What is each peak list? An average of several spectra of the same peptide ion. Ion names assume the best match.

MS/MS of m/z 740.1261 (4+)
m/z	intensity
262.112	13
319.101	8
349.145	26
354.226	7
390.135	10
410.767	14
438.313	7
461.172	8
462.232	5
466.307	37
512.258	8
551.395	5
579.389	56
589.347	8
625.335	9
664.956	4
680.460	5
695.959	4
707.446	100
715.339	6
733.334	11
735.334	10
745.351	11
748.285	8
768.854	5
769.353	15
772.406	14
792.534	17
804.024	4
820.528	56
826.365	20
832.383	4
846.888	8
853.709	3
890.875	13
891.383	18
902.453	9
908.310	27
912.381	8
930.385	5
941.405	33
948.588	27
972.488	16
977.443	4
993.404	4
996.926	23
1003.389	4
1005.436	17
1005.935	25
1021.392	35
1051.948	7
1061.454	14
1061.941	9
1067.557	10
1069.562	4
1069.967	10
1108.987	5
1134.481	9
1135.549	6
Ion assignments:
m/z 512.258: y(4)+
m/z 625.335: y(5)+
m/z 772.406: y(6)+
m/z 972.488: y(8)+
m/z 1135.549: y(9)+
m/z 768.854: y(13)++
m/z 826.365: y(14)++
m/z 890.875: y(15)++
m/z 941.405: y(16)++
m/z 1005.436: y(17)++
m/z 466.307: b(4)+
m/z 579.389: b(5)+
m/z 707.446: b(6)+
m/z 354.226: b(6)++
m/z 820.528: b(7)+
m/z 410.767: b(7)++
m/z 948.588: b(8)+
m/z 589.347: b(10)++
m/z 996.926: y(17)-NH3++
m/z 438.313: a(4)+
m/z 551.395: a(5)+
m/z 792.534: a(7)+
m/z 891.383: y(15)++ iso1
m/z 1005.935: y(17)++ iso1
Candidate: RPLVLQLQQTEDGSQEYAEFLHMPK, probability 99%
Modifications: none; Chemical formula: C131H205N35O41S; Cleavages seen: 14 of 24

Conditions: The sample was sourced from Zea mays. Fragmentation method: CID.